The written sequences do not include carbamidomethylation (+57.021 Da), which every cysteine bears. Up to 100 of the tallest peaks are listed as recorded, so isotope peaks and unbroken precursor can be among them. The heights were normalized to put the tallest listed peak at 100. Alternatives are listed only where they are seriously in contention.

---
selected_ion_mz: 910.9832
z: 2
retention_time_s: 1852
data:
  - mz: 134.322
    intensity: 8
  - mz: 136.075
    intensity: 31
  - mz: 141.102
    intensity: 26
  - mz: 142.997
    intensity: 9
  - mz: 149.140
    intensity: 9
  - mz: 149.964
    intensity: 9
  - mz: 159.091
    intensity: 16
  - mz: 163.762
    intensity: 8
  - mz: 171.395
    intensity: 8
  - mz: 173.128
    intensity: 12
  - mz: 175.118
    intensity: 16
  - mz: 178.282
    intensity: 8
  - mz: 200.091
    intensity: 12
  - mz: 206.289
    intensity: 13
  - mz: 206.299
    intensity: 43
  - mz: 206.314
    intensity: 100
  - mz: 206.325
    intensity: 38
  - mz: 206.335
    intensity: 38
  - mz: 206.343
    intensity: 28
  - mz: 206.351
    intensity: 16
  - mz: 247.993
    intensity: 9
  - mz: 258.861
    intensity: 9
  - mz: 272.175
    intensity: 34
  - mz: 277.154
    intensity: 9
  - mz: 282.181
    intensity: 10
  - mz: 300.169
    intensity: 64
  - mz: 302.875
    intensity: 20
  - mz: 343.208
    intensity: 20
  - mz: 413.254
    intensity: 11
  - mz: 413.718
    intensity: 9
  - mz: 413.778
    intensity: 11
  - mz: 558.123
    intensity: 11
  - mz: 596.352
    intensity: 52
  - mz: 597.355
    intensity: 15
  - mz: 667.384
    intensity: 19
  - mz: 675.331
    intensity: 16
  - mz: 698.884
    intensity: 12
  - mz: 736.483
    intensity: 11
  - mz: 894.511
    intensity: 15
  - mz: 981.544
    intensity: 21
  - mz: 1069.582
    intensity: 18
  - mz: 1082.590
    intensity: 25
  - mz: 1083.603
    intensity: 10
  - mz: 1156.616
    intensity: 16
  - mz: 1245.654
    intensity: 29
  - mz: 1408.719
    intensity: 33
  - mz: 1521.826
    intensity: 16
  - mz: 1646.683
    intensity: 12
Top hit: LWIYYTSNLAPGVPAR
Chance of being right: 99%
Monoisotopic mass: 1819.9621 Da | Share of listed intensity explained: 43% | Neutral mass: 1819.952 Da
Identified fragments:
136.075  imm(Y)
159.091  imm(W)
175.118  y1
272.175  a2
277.154  internal-IY
282.181  internal-LAP
300.169  b2
343.208  y3
413.254  b3
596.352  y6
597.355  y6 13C
667.384  y7
894.511  y9
981.544  y10
1082.590  y11
1245.654  y12
1408.719  y13

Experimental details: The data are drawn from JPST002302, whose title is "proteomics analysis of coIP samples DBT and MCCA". The sample analysed here came from Mus musculus. Recorded for this sample: genotype: wild type; treatment: IgG control pull-down. The peptides result from digestion with trypsin. Run on Q Exactive, fragmented with HCD.